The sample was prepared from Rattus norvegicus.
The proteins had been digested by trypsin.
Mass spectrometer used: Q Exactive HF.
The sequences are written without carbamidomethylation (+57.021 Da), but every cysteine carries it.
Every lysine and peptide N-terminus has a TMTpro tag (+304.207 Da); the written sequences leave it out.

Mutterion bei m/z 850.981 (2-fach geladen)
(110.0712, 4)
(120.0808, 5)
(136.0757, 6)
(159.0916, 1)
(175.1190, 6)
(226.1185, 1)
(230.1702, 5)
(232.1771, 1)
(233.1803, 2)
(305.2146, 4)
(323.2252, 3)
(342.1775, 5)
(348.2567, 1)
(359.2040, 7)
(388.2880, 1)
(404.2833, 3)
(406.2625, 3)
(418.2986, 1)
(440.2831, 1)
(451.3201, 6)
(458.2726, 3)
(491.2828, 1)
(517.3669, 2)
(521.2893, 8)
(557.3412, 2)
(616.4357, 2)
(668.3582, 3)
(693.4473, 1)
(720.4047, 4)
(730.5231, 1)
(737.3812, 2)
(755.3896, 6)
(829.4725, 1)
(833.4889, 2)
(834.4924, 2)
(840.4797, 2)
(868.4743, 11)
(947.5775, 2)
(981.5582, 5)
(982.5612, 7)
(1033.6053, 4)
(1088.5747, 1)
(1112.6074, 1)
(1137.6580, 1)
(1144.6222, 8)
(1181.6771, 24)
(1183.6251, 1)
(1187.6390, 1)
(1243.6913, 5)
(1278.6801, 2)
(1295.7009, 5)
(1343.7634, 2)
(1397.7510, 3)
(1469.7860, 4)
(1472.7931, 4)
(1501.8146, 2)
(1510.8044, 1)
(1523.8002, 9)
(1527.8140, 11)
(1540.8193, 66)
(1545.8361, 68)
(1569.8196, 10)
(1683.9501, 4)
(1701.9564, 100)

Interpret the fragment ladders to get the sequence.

The neutral mass calculated from the precursor m/z 850.981 and charge 2+ is 1699.947 Da.

Series: y; read from: C-terminus; start: water plus a proton (19.018):
y1 175.1190: +156.1012 = R
y3 359.2040: +184.0850 = a gap consistent with P + S
y4 458.2726: +99.0686 = V
y5 557.3412: +99.0686 = V
y6 720.4047: +163.0635 = Y
y7 833.4889: +113.0842 = L/I
y9 1033.6053: +200.1164 = a gap consistent with L/I + S, or T + V
y11 1295.7009: +262.0956 = a gap consistent with D + F, or M + M
Beyond the last y ion, up to the whole peptide (MH+): 405.25 = T with the terminal +304.21

b-ion ladder, read starting at the N-terminus, from a single proton (1.007):
b1 406.2625: +405.2552 = T with the terminal +304.21
b2 521.2893: +115.0268 = D
b3 668.3582: +147.0689 = F
b4 755.3896: +87.0314 = S
b5 868.4743: +113.0847 = L/I
b6 981.5582: +113.0839 = L/I
b7 1144.6222: +163.0640 = Y
b8 1243.6913: +99.0691 = V

Putting the steps together: TDFSLLYVV(184.0850 Da)R. This is not a full sequence. I and L are not distinguished.

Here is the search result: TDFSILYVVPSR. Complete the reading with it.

184.0850 Da is PS, whose residues add up to 184.085.
The whole peptide comes to 1699.947 Da, against 1699.947 measured.

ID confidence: 99%
Peak identities: b5 = 868.47, b2 = 521.29, b7 = 1144.62, y3 = 359.20, b4 = 755.39, y1 = 175.12, Y immonium = 136.08, y11 = 1295.70, y3-NH3 = 342.18, b8 = 1243.69, b6 = 981.56, F immonium = 120.08, y9 = 1033.61, cleaved tag = 305.21, y6 = 720.40, y4 = 458.27, b1 = 406.26, b3 = 668.36, b4-H2O = 737.38, y5 = 557.34, y7 = 833.49, a5 = 840.48, y11-NH3 = 1278.68